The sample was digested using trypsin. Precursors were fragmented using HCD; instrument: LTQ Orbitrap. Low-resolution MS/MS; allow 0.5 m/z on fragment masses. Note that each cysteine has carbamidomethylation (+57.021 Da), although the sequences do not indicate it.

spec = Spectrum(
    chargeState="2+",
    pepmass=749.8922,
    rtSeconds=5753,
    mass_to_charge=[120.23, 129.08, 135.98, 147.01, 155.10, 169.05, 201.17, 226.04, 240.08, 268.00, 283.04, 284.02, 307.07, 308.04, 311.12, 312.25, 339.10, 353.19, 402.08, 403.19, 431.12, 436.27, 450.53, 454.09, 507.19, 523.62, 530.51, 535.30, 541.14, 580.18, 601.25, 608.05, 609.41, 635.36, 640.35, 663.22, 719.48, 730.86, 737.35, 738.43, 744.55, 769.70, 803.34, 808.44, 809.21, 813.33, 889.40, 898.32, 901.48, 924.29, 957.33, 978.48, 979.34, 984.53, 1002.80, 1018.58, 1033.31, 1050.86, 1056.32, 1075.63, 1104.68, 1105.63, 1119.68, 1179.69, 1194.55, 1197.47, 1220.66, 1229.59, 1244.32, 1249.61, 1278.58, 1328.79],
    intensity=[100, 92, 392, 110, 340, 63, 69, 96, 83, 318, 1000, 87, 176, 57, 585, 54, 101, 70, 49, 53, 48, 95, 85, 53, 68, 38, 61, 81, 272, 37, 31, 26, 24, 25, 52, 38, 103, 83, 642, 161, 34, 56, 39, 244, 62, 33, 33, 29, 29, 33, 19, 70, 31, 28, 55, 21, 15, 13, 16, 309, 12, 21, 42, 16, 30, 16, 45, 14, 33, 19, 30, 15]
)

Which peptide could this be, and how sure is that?
FYLPGLAPVSFCK
Confidence in the match: confident, 99%

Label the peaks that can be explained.
y1-H2O 129.08, imm. Y 135.98, y1 147.01, a2 283.04, y2 307.07, b2 311.12, y3-H2O 436.27, y3 454.09, y4 541.14, y5 640.35, y6-H2O 719.48, y6 737.35, y6 iso1 738.43, b7-H2O 744.55, y7 808.44, y9 978.48, y9 iso1 979.34, y10 1075.63

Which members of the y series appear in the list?
y1, y2, y3, y4, y5, y6, y7, y9 and y10.

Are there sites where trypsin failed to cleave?
No missed cleavages.

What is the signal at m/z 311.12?
m/z 311.12 is b2: the first 2 residues (FY), charge 1+.